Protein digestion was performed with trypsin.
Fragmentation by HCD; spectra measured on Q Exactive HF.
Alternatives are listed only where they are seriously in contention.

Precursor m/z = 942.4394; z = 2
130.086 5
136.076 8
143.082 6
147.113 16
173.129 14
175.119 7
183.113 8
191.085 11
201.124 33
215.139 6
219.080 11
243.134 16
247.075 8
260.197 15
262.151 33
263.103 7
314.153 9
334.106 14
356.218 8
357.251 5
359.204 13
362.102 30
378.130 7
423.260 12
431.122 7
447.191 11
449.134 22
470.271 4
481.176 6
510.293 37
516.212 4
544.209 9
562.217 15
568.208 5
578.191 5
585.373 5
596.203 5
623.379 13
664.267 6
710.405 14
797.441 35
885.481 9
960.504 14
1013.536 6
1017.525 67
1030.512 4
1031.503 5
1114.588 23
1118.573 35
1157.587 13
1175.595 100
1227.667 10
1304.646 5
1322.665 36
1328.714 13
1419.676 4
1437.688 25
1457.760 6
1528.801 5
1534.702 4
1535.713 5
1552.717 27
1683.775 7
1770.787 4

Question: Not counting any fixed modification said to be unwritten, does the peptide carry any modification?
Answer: No.

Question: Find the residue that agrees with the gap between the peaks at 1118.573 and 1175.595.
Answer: Gap 57.022: glycine (G), residue mass 57.021.

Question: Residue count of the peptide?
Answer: Residues: 17.

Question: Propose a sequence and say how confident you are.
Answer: LSMDDFGTGYSSLSYLK (99%)

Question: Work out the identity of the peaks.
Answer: 130.086 = y1-NH3, 136.076 = imm. Y, 147.113 = y1, 173.129 = a2, 183.113 = b2-H2O, 191.085 = int(SM-CO), 201.124 = b2, 219.080 = int(SM), 247.075 = int(MD), 260.197 = y2, 263.103 = int(DF), 314.153 = b3-H2O, 334.106 = int(SMD), 362.102 = int(MDD), 378.130 = int(DDF), 423.260 = y3, 447.191 = b4, 449.134 = int(SMDD), 510.293 = y4, 544.209 = b5-H2O, 562.217 = b5, 623.379 = y5, 710.405 = y6, 797.441 = y7, 960.504 = y8, 1017.525 = y9, 1118.573 = y10, 1157.587 = y11-H2O, 1175.595 = y11, 1304.646 = y12-H2O, 1322.665 = y12, 1419.676 = y13-H2O, 1437.688 = y13, 1534.702 = y14-H2O, 1535.713 = y14-H2O isotope, 1552.717 = y14, 1770.787 = y16

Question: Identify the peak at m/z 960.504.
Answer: The ion at m/z 960.504 is y8, corresponding to the last 8 residues (YSSLSYLK), charge 1+.